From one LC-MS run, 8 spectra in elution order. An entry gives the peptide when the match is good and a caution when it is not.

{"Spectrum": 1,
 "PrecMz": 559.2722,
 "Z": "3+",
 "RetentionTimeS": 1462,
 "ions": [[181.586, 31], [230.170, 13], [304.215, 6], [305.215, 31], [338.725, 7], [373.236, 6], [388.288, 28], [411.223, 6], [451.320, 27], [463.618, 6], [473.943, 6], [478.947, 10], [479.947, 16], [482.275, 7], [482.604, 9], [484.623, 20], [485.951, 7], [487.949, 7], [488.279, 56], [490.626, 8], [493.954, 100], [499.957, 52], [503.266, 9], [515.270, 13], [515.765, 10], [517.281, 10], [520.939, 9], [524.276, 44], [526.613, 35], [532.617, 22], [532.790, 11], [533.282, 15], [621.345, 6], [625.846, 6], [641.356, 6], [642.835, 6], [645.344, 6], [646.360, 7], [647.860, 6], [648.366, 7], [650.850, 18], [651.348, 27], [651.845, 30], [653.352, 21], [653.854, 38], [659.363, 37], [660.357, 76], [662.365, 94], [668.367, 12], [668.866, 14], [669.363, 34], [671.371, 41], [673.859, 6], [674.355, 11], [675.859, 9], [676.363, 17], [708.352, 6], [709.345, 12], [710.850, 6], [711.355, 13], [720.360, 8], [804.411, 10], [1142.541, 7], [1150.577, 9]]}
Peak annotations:
451.320  y1+
304.215  y2++
621.345  b2+
338.725  y3-H3PO4++
804.411  b4-H3PO4+
526.613  prec-H3PO4+++
305.215  cleaved tag
First choice: [TMTpro]-C[Carbamidomethyl]RNS[Phospho]S[Phospho]RK[TMTpro] [probable]
Modified residues: a TMTpro tag on the N-terminus, carbamidomethylation on C1, phosphorylation on S4, phosphorylation on S5 and a TMTpro tag on K7
Bonds covered: 3 of 6
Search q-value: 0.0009
Species: Plasmodium falciparum
Order not shown by the fragments: C1-R2, N3-S5

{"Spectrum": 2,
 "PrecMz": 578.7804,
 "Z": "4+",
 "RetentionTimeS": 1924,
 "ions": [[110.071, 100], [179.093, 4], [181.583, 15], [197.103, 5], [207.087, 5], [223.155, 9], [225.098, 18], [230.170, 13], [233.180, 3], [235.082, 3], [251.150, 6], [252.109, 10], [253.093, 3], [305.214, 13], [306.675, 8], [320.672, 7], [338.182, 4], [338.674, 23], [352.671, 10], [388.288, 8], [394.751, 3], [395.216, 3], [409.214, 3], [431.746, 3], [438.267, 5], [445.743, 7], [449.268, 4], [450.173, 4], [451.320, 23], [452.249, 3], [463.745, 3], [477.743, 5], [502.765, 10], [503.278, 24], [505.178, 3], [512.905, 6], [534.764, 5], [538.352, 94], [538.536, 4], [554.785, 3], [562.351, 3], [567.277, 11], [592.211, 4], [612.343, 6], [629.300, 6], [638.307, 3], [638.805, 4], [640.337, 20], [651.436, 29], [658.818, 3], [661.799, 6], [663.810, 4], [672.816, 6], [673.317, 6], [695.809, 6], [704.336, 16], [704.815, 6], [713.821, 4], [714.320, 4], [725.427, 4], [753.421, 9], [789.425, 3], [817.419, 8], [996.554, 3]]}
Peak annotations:
451.320  y1+
538.352  y2+
651.436  y3+
394.751  y4++
438.267  y5++
452.249  b1+
567.277  b2+
704.336  b3+
352.671  b3++
817.419  b4+
409.214  b4++
477.743  b5++
534.764  b6++
503.278  b2-CH4SO+
640.337  b3-CH4SO+
753.421  b4-CH4SO+
713.821  b10-H3PO4++
789.425  a4+
197.103  internal SH-CO
207.087  internal SH-H2O
223.155  internal HI-CO
225.098  internal SH
251.150  internal HI
252.109  internal HN
253.093  internal DH
338.182  internal SHI
110.071  Imm-H
305.214  cleaved tag
714.320  b10-H3PO4++ isotope
First choice: [TMTpro]-M[Oxidation]DHIHNSS[Phospho]DSHISK[TMTpro] [uncertain]; [TMTpro]-M[Oxidation]DHIHNS[Phospho]SDSHISK[TMTpro] [uncertain]; [TMTpro]-M[Oxidation]DHIHNSSDS[Phospho]HISK[TMTpro] [outside chance]
Species: Plasmodium falciparum

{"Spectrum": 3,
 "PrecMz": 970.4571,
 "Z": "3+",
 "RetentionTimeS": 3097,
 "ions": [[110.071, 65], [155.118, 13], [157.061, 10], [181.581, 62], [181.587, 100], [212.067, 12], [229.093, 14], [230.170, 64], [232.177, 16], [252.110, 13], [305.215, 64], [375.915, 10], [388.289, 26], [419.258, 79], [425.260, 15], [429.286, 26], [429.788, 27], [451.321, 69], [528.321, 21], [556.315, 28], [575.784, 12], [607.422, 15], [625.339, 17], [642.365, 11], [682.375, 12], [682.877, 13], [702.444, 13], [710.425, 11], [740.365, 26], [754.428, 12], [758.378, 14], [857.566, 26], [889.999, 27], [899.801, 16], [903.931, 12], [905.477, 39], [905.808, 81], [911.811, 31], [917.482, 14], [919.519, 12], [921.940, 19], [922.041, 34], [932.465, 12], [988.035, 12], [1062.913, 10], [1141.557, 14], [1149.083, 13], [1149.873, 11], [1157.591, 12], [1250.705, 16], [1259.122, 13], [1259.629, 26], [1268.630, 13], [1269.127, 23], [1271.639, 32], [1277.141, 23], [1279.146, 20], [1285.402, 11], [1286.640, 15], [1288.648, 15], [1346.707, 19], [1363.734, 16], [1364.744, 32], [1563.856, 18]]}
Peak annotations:
451.321  y1+
607.422  y2+
857.566  y4+
429.286  y4++
1363.734  y8+
682.375  y8++
1563.856  y10+
419.258  b1+
556.315  b2+
1346.707  y8-NH3+
625.339  b3-H3PO4+
740.365  b4-H3PO4+
528.321  a2+
110.071  Imm-H
305.215  cleaved tag
429.788  y4++ isotope
682.877  y8++ isotope
First choice: [TMTpro]-NHS[Phospho]DS[Phospho]INNSINYNDIHRK[TMTpro] [uncertain]; [TMTpro]-NHSDS[Phospho]INNS[Phospho]INYNDIHRK[TMTpro] [outside chance]; [TMTpro]-NHS[Phospho]DSINNS[Phospho]INYNDIHRK[TMTpro] [outside chance]
Species: Plasmodium falciparum

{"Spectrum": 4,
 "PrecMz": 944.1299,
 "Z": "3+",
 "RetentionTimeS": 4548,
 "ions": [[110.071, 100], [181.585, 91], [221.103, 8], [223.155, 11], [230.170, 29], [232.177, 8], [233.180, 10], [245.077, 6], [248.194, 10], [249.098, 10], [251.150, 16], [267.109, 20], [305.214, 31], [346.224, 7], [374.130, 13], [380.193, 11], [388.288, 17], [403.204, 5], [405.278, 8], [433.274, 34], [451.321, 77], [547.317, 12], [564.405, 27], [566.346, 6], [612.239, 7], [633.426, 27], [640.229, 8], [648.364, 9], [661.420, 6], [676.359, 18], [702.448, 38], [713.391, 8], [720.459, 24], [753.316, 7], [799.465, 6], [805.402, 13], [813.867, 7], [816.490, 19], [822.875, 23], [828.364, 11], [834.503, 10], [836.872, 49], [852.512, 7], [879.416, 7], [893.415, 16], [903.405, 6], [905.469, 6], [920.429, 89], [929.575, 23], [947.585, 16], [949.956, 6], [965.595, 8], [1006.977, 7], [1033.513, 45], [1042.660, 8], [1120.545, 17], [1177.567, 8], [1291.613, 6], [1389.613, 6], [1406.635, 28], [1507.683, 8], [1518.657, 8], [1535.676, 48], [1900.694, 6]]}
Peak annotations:
451.321  y1+
564.405  y2+
433.274  b1+
547.317  b2+
676.359  b3+
805.402  b4+
920.429  b5+
1033.513  b6+
1120.545  b7+
1177.567  b8+
1291.613  b9+
1406.635  b10+
1535.676  b11+
836.872  b12++
893.415  b13++
949.956  b14++
1006.977  b15++
633.426  y3-H3PO4+
713.391  y3-H2O+
720.459  y4-H3PO4+
834.503  y5-H3PO4+
947.585  y6-H3PO4+
903.405  b5-NH3+
1389.613  b10-NH3+
1518.657  b11-NH3+
828.364  b12-NH3++
405.278  a1+
1507.683  a11+
223.155  internal HL-CO
245.077  internal ED
249.098  internal EH-H2O
251.150  internal HL
267.109  internal EH
374.130  internal SGND
380.193  internal EHL
110.071  Imm-H
305.214  cleaved tag
First choice: [TMTpro]-QNEEDISGNDEHLLNSS[Phospho]IK[TMTpro] [probable]
Modified residues: a TMTpro tag on the N-terminus, phosphorylation on S17 and a TMTpro tag on K19
Bonds covered: 17 of 18
Species: Plasmodium falciparum
Order not shown by the fragments: S16-S17

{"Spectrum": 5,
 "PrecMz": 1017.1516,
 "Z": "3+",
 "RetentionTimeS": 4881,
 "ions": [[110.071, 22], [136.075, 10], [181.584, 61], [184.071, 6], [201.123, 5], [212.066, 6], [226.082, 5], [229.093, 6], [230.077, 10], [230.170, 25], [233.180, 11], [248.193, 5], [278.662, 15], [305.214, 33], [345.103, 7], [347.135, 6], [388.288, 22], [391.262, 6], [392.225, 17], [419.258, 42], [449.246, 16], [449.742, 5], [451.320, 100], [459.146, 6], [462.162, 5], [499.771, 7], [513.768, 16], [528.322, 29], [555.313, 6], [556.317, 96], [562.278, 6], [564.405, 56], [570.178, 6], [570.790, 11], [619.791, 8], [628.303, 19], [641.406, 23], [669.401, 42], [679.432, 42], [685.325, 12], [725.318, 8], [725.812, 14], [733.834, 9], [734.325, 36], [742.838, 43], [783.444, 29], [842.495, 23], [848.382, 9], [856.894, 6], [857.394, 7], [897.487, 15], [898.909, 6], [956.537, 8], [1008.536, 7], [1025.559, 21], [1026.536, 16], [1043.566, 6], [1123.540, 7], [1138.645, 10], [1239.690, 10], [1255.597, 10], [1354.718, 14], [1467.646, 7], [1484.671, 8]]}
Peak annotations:
451.320  y1+
564.405  y2+
679.432  y3+
842.495  y4+
956.537  y5+
1123.540  y6+
419.258  b1+
556.317  b2+
278.662  b2++
669.401  b3+
783.444  b4+
392.225  b4++
897.487  b5+
449.246  b5++
1026.536  b6+
513.768  b6++
570.790  b7++
1255.597  b8+
628.303  b8++
685.325  b9++
1484.671  b10+
742.838  b10++
856.894  b12++
1025.559  y6-H3PO4+
1138.645  y7-H3PO4+
1239.690  y8-H3PO4+
1354.718  y9-H3PO4+
619.791  b8-NH3++
1467.646  b10-NH3+
733.834  b10-H2O++
734.325  b10-NH3++
848.382  b12-NH3++
898.909  b13-NH3++
391.262  a1+
528.322  a2+
641.406  a3+
229.093  internal NN
230.077  internal ND
345.103  internal DND
459.146  internal NDND
110.071  Imm-H
136.075  Imm-Y
305.214  cleaved tag
857.394  b12++ isotope
First choice: [TMTpro]-NHINNENDNDIDTIS[Phospho]NYDIK[TMTpro] [probable]
Modified residues: a TMTpro tag on the N-terminus, phosphorylation on S15 and a TMTpro tag on K20
Bonds covered: 17 of 19
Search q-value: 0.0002
Species: Plasmodium falciparum
Order not shown by the fragments: I11-D12, T13-I14

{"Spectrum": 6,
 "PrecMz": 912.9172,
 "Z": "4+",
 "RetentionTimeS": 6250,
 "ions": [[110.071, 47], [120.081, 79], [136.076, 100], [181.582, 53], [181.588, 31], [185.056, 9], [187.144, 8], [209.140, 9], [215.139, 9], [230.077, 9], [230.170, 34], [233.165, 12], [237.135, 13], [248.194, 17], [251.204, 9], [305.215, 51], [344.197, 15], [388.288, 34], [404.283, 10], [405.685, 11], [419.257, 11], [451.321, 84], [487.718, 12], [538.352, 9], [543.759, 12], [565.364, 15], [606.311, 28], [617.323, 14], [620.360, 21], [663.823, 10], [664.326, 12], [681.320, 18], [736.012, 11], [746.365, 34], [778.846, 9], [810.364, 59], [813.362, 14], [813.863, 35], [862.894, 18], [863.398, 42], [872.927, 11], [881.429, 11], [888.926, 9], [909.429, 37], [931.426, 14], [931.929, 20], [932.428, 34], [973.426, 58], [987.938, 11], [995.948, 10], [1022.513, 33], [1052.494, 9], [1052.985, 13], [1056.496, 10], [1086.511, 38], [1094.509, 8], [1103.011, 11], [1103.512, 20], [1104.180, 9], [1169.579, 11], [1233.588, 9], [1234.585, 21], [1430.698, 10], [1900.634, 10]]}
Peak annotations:
451.321  y1+
565.364  y2+
606.311  y7++
663.823  y8++
778.846  y10++
681.320  b3+
810.364  b4+
973.426  b5+
1086.511  b6+
1233.588  b7+
813.362  y11-H3PO4++
862.894  y12-H3PO4++
931.426  y13-H3PO4++
995.948  y14-H3PO4++
1052.494  y15-H3PO4++
1103.011  y16-H3PO4++
617.323  b3-CH4SO+
746.365  b4-CH4SO+
909.429  b5-CH4SO+
1022.513  b6-CH4SO+
1169.579  b7-CH4SO+
1430.698  b9-NH3+
187.144  internal LT-CO
209.140  internal HV-CO
215.139  internal LT
230.077  internal ND
237.135  internal HV
110.071  Imm-H
120.081  Imm-F
136.076  Imm-Y
305.215  cleaved tag
664.326  y8++ isotope
931.929  y13-H3PO4++ isotope
932.428  y13-H3PO4++ 2nd isotope
1103.512  y16-H3PO4++ isotope
First choice: [TMTpro]-M[Oxidation]NDEYLFLTLEHVS[Phospho]DDDNRDTC[Carbamidomethyl]NK[TMTpro] [secure]
Modified residues: a TMTpro tag on the N-terminus, oxidation on M1, phosphorylation on S14, carbamidomethylation on C22 and a TMTpro tag on K24
Bonds covered: 10 of 23
Species: Plasmodium falciparum
Order not shown by the fragments: M1-D3, L8-S14, N18-C22

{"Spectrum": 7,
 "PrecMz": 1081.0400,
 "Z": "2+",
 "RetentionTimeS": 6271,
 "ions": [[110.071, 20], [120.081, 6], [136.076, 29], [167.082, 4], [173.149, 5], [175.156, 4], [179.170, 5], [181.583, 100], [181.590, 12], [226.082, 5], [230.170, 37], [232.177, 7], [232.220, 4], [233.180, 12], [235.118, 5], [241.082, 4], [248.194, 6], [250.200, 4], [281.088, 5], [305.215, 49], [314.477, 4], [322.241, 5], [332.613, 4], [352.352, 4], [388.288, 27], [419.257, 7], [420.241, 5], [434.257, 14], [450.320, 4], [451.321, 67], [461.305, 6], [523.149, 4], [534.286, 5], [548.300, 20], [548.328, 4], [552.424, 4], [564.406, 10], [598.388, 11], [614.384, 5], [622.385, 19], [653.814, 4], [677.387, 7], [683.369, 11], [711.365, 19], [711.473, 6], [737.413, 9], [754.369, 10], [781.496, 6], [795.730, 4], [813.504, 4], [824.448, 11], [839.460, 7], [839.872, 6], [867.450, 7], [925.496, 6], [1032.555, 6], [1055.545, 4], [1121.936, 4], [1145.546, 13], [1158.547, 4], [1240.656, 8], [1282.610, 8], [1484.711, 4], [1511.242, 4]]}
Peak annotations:
451.321  y1+
598.388  y2+
711.473  y3+
434.257  b1+
548.300  b2+
711.365  b3+
824.448  b4+
925.496  b5+
683.369  a3+
120.081  Imm-F
136.076  Imm-Y
305.215  cleaved tag
First choice: [TMTpro]-ENYITENDS[Phospho]IFK[TMTpro] [probable]
Modified residues: a TMTpro tag on the N-terminus, phosphorylation on S9 and a TMTpro tag on K12
Bonds covered: 8 of 11
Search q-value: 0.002
Species: Plasmodium falciparum
Order not shown by the fragments: E6-S9

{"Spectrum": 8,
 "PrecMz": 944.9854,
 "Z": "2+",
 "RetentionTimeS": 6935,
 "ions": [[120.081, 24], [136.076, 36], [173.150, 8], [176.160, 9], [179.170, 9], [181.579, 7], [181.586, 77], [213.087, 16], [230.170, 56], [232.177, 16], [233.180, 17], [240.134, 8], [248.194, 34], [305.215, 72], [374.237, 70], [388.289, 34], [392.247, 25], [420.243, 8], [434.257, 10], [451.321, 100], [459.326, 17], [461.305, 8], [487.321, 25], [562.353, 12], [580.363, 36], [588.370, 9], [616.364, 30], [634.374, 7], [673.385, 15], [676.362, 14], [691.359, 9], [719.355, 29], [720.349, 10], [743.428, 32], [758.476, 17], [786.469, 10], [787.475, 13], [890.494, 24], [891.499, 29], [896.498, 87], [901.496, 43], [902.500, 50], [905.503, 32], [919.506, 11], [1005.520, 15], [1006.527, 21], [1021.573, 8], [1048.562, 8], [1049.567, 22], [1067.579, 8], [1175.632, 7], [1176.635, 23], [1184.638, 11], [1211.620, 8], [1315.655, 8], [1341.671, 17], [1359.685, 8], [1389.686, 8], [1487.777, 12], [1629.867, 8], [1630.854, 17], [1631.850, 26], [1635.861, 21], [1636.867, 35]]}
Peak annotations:
451.321  y1+
580.363  y2+
743.428  y3+
890.494  y4+
1005.520  y5+
1175.632  y7+
562.353  y2-H2O+
487.321  b2-H3PO4+
616.364  b3-H3PO4+
673.385  b4-H3PO4+
786.469  b5-H3PO4+
901.496  b6-H3PO4+
1048.562  b7-H3PO4+
1211.620  b8-H3PO4+
120.081  Imm-F
136.076  Imm-Y
305.215  cleaved tag
First choice: [TMTpro]-S[Phospho]LEGLDFYEK[TMTpro] [secure]
Modified residues: a TMTpro tag on the N-terminus, phosphorylation on S1 and a TMTpro tag on K10
Bonds covered: 6 of 9
Species: Plasmodium falciparum
Order not shown by the fragments: S1-E3, G4-L5

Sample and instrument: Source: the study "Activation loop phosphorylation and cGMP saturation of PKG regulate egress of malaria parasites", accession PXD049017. Sample organism: Plasmodium falciparum 3D7. The sample: strain: 3D7; material: schizonts; treatment: compound 2 for 2 h then washout for 15 min; extract: phosphopeptides (SMOAC TiO2 and Fe-NTA), high pH reversed-phase fraction; tmt mix: PKG-GFP control, pkg T695A and pkg T695E lines (rapamycin treated), 3 biological x 2 technical replicates; fraction: 4. Peptides were generated by digestion with trypsin. Precursors were fragmented using HCD; instrument: Orbitrap Eclipse.